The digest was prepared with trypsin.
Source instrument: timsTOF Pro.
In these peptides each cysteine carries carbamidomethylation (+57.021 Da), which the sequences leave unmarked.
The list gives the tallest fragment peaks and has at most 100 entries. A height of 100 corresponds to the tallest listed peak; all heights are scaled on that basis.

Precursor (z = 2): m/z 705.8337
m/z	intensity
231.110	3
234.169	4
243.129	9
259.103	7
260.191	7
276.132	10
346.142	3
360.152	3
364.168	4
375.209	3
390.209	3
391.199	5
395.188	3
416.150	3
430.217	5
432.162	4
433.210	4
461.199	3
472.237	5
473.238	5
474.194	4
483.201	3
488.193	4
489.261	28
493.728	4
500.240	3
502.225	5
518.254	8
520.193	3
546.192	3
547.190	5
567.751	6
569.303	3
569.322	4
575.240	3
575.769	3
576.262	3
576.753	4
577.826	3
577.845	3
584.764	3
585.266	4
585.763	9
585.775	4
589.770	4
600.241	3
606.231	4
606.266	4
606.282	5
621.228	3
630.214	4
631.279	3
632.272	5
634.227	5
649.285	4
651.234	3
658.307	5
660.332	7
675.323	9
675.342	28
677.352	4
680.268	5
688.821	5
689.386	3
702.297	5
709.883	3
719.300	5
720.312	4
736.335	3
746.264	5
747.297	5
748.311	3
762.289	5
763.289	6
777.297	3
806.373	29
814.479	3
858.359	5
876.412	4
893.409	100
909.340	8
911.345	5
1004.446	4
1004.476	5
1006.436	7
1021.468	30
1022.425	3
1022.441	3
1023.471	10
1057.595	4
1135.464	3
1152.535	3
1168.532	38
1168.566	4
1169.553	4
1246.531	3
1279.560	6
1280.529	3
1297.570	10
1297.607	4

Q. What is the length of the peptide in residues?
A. 11 amino acid residues.

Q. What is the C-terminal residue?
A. K (lysine).

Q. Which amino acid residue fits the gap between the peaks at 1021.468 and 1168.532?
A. That is a gap of 147.064, so it matches phenylalanine (F) (residue mass 147.068).

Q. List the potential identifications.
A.
1) LEFQSMWNDLK, probability 0.99

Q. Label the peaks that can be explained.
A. y2 (260.19); y4 (489.26); y5 (675.34); y6 (806.37); y7 (893.41); y8 (1021.47); y9 (1168.53); y9(2+) (584.76); y10 (1297.57); y10(2+) (649.29); b2 (243.13); b4 (518.25); b6 (736.34); y4-17 (472.24); y5-17 (658.31); y6-17(2+) (395.19); y8-17 (1004.45); y8-18(2+) (502.23); y9-18(2+) (575.77); y9-17(2+) (576.26); y10-18 (1279.56); y10-17 (1280.53); b4-18 (500.24); b6-17 (719.30); b10-18 (1246.53); internal-FQ (276.13); internal-WND (416.15); internal-MWN (432.16); internal-MWND (547.19); y9(2+) M+1 (585.27)

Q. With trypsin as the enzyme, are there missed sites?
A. Zero missed sites.

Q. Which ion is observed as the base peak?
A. At m/z 893.409 the ion is y7, which denotes the last 7 residues (SMWNDLK), charge 1+.

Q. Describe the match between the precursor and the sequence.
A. The deviation from the calculated m/z of 705.8397 is -8.6 ppm.

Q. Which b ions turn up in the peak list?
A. b2, b4 and b6.